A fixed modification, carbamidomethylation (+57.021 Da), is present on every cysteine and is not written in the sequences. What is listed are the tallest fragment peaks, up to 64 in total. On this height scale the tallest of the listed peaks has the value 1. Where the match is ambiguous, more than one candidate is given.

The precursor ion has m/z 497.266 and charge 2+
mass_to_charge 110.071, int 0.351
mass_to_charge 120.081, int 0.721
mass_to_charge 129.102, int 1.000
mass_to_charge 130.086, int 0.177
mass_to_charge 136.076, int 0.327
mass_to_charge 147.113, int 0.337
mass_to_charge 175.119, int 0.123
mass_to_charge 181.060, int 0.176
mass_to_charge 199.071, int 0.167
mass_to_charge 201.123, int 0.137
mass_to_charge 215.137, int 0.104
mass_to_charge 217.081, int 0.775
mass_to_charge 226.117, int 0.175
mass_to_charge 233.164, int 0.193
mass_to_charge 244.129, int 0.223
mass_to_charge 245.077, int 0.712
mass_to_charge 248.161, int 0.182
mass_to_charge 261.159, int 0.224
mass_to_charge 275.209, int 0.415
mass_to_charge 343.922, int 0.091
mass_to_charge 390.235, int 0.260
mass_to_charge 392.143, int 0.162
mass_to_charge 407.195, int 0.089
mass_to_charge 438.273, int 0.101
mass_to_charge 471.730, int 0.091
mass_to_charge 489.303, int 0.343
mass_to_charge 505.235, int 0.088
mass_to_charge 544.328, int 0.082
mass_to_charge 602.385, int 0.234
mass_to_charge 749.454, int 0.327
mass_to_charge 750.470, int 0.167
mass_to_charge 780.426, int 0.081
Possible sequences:
1. DEFLVDKK | near certain
Chemical formula: C45H72N10O15; Backbone bonds with an ion: 6 of 7; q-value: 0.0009; Precursor neutral mass: 992.517 Da; Order not shown by the fragments: D1-E2
Assignments: 120.081 imm(F); 129.102 y1-18; 130.086 y1-17; 147.113 y1; 217.081 a2; 233.164 int. FL-28; 244.129 int. DK; 245.077 b2; 261.159 int. FL; 275.209 y2; 390.235 y3; 392.143 b3; 489.303 y4; 505.235 b4; 602.385 y5; 749.454 y6

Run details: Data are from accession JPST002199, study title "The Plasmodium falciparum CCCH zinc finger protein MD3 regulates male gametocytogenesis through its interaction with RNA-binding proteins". Peptides were generated by digestion with trypsin. The peptide ions were fragmented by HCD.